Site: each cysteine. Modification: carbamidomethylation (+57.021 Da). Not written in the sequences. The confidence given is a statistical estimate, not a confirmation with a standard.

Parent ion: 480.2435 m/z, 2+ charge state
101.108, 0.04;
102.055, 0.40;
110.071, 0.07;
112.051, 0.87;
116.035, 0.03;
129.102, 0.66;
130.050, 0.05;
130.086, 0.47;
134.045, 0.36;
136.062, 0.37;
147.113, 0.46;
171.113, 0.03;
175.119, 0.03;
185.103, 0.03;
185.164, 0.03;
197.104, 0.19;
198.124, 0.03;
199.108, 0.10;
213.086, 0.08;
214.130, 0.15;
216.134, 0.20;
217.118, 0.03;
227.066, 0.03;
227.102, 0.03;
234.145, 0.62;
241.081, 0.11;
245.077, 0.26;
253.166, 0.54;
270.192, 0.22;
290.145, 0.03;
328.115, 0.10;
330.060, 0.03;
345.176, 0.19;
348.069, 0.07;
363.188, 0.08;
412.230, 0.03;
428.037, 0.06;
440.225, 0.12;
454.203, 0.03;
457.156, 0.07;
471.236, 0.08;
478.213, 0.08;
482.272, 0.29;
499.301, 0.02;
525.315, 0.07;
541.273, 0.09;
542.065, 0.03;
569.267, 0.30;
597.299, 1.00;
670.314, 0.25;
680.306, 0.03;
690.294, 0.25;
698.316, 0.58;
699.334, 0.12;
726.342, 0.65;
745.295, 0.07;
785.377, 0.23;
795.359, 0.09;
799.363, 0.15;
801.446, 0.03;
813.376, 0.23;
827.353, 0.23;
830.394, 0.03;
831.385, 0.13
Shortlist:
1. IRPDDESK, very strong
Modified residues: none
Elemental formula: C39H66N12O16
Precursor error: +0.5 ppm
Bonds covered: 5 of 7
Neutral mass: 958.472 Da
Annotation:
- b5, 597.299
- y1-H2O, 129.102
- b6, 726.342
- y2, 234.145
- b2-NH3, 253.166
- y1-NH3, 130.086
- y1, 147.113
- immonium E, 102.055
- b4, 482.272
- int. DE, 245.077
- y6, 690.294
- b7, 813.376
- a7, 785.377
- b2, 270.192
- y2-H2O, 216.134
- y3-H2O, 345.176
- int. PDD, 328.115
- b7-H2O, 795.359
- y4, 478.213
- y3, 363.188
- int. PD, 213.086
- precursor-H2O²⁺, 471.236
- int. PDDE, 457.156
- immonium K, 101.108
- y2-NH3, 217.118
- int. DE-H2O, 227.066
- b5-H2O²⁺, 290.145

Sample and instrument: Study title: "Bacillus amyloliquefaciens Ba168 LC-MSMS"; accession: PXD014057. Source organism: Bacillus amyloliquefaciens. Shotgun proteomic profiling of the secreted proteins of the biocontrol strain Bacillus amyloliquefaciens Ba168 to identify antimicrobial proteins active against apple blue mold (Penicillium expansum). A single culture supernatant protein sample was analysed; no comparative groups. The sample: strain: Ba168 (CGMCC 6462); material: culture supernatant proteins; medium: inorganic nitrogen medium (glucose, ammonium sulfate); time: 72 h; extract: ammonium sulfate precipitate, tryptic digest. Proteolysis: trypsin. Spectra from Q Exactive.